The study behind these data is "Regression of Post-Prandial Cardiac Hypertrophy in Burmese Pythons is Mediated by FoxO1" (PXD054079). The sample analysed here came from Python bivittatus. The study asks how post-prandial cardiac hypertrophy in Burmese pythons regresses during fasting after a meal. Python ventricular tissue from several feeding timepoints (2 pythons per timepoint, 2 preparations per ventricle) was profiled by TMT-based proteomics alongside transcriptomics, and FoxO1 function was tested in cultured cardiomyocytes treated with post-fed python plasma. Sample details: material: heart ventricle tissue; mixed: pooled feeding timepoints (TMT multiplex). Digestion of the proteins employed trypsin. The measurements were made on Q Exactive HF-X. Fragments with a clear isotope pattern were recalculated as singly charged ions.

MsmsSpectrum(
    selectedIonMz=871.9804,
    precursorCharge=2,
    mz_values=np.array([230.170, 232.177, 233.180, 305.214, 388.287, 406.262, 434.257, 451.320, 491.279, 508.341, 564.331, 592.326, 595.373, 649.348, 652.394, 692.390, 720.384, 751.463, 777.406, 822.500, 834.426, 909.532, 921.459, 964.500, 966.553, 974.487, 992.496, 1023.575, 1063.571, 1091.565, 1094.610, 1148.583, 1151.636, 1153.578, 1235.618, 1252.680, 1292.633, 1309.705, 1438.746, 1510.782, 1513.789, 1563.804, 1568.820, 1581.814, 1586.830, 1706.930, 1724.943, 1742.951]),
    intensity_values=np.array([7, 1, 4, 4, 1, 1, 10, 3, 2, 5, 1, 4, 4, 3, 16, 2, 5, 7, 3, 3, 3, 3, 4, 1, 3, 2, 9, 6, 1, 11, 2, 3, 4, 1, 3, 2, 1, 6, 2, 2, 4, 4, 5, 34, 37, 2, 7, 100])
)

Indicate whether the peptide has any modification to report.
Yes, the following: a TMTpro tag on the N-terminus and a TMTpro tag on K14.

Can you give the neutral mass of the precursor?
1741.946 Da, found by subtracting 1.00728 from the m/z and multiplying the difference by 2.

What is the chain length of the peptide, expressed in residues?
Peptide length = 14 residues.

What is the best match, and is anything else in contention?
- [TMTpro]-EGTGAGGSAVGSGK[TMTpro] [0.99]

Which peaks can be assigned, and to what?
ion	m/z
tag ion	305.214
a1	406.262
b1	434.257
y1	451.320
b2	491.279
y2	508.341
a3	564.331
b3	592.326
y3	595.373
b4	649.348
y4	652.394
a5	692.390
b5	720.384
y5	751.463
b6	777.406
y6	822.500
b7	834.426
y7	909.532
b8	921.459
a9	964.500
y8	966.553
b9-H2O	974.487
b9	992.496
y9	1023.575
a10	1063.571
b10	1091.565
y10	1094.610
b11	1148.583
y11	1151.636
b12	1235.618
y12	1252.680
b13	1292.633
y13	1309.705
precursor	1742.951

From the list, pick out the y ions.
y1, y2, y3, y4, y5, y6, y7, y8, y9, y10, y11, y12 and y13.

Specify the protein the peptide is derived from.
Eukaryotic translation initiation factor 3 subunit H (EIF3H, A0A9F2KU18), residues 6 to 19.

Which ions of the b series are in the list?
b1, b2, b3, b4, b5, b6, b7, b8, b9, b10, b11, b12 and b13.